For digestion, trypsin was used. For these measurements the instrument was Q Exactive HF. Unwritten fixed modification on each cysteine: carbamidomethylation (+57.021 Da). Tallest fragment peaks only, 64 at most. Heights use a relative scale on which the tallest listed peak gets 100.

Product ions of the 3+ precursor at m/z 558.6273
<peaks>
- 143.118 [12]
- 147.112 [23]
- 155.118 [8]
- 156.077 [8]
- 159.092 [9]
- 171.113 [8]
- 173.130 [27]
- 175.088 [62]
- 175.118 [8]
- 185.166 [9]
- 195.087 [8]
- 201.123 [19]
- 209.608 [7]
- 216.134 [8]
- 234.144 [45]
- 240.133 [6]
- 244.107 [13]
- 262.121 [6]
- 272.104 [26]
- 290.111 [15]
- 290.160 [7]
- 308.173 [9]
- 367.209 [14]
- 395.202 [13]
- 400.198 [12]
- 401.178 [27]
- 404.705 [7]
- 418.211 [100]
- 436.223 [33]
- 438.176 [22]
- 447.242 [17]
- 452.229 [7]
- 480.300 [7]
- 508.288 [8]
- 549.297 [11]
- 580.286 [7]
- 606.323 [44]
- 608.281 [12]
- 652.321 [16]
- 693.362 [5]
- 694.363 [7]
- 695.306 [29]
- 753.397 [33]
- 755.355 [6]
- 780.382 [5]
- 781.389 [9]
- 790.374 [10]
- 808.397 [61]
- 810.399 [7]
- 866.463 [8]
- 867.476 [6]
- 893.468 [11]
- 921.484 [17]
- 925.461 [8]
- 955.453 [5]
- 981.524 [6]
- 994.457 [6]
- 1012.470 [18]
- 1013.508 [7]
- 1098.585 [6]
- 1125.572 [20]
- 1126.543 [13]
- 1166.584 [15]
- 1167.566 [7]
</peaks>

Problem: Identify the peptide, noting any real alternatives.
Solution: LSGLHGQDLFGIW(+15.99)SK (90%)

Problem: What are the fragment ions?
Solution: 143.118 -> internal-GL-CO; 147.112 -> y1; 159.092 -> immonium W; 171.113 -> internal-GL; 173.130 -> a2; 195.087 -> internal-HG; 201.123 -> b2; 209.608 -> y3-H2O^2; 216.134 -> y2-H2O; 234.144 -> y2; 240.133 -> b3-H2O; 272.104 -> internal-W(+15.99)S-H2O; 290.111 -> internal-W(+15.99)S; 308.173 -> internal-GLH; 395.202 -> internal-SGLH; 404.705 -> b8^2; 418.211 -> y3-H2O; 436.223 -> y3; 438.176 -> internal-HGQD; 452.229 -> b9-H2O^2; 508.288 -> b5; 549.297 -> y4; 606.323 -> y5; 652.321 -> y11^2; 693.362 -> b7; 753.397 -> y6; 790.374 -> b8-H2O; 808.397 -> b8; 866.463 -> y7; 921.484 -> b9; 1125.572 -> b11; 1166.584 -> y10